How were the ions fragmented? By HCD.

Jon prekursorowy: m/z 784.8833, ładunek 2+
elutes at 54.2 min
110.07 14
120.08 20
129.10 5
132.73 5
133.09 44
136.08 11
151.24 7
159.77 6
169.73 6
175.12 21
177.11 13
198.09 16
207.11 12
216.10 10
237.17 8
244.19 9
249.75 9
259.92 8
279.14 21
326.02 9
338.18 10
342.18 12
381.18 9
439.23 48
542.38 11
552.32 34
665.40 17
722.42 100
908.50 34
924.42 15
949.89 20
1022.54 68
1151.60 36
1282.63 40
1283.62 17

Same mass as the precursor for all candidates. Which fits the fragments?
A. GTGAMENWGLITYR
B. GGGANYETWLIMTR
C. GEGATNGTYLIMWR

A: GTGAMENWGLITYR. Counting the matched b and y ions gives 11 for A, 1 for B and 1 for C.

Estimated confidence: 0.99
Annotated peaks: 136.08 immonium Y, 175.12 y1, 198.09 b3-H2O, 216.10 b3, 338.18 y2, 439.23 y3, 552.32 y4, 665.40 y5, 722.42 y6, 908.50 y7, 1022.54 y8, 1151.60 y9, 1282.63 y10